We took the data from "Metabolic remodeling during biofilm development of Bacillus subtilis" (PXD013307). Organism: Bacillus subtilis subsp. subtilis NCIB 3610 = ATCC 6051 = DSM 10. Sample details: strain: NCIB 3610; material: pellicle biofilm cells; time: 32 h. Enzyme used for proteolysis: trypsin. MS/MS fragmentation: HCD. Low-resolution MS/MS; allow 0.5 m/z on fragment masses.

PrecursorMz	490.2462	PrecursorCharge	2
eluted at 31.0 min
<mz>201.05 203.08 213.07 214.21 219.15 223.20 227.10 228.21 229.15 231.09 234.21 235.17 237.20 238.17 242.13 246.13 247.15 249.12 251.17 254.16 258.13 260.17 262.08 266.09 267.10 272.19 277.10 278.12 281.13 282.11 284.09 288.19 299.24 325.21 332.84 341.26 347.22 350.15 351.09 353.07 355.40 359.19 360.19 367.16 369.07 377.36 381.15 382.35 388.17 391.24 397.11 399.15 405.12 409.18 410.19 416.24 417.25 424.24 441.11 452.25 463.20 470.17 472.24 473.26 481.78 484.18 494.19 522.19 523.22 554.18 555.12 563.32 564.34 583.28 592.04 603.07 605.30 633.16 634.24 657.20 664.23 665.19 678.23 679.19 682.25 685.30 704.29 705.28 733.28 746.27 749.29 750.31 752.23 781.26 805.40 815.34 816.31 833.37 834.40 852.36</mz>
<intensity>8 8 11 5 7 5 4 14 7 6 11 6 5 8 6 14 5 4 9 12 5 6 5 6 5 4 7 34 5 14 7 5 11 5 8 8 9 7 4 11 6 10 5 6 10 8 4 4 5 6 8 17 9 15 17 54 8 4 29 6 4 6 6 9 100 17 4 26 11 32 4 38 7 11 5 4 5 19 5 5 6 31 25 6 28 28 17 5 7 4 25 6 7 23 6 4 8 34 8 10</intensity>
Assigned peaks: a2 203.08, b2-H2O 213.07, y2-H2O 228.21, b2 231.09, y2 246.13, y5++ 282.11, b3-H2O 284.09, y3-H2O 341.26, y3 359.19, b4-H2O 399.15, y4 416.24, y4 isotope 417.25, y5 563.32, y6 678.23, y6 isotope 679.19, y7 749.29, y7 isotope 750.31, b8 805.40, y8-NH3 833.37, y8-NH3 isotope 834.40
Sequence: ETADFGLAR
Confidence in the match: 0.99
Competing matches: none
Elemental formula: C42H66N12O15
Monoisotopic mass: 978.4771 Da
Cleavages seen: 7 of 8
Taxon: Bacillus subtilis
Neutral mass: 978.478 Da